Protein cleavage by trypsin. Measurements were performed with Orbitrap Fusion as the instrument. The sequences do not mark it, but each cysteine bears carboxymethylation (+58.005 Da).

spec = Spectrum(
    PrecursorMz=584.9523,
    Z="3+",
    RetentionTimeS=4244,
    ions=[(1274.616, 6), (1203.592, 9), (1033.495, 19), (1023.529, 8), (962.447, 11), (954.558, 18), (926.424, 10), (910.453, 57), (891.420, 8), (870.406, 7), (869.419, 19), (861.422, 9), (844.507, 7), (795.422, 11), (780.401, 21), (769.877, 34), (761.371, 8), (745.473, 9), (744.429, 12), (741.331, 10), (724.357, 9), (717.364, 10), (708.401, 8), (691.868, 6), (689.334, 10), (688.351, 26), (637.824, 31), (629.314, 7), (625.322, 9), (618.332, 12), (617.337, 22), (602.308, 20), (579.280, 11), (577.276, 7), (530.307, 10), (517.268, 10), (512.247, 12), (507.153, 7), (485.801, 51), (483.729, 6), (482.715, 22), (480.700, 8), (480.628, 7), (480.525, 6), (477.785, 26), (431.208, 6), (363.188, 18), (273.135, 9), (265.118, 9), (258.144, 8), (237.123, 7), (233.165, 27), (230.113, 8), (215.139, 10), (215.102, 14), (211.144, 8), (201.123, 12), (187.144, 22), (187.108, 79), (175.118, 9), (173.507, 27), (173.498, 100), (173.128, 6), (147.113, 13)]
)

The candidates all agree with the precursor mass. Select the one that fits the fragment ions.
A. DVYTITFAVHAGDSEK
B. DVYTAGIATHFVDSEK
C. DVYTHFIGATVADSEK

B; DVYTAGIATHFVDSEK.

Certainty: confident, 99%
Peak annotations: 147.113: y1; 187.108: a2; 215.102: b2; 230.113: internal-TAG; 258.144: y2-H2O; 363.188: y3; 431.208: y7++; 577.276: y5; 579.280: precursor-NH3+++; 602.308: y11++; 629.314: b12-H2O++; 637.824: y12++; 688.351: y13++; 724.357: y6; 761.371: y14-NH3++; 769.877: y14++; 861.422: y7; 962.447: y8; 1033.495: y9; 1203.592: y11; 1274.616: y12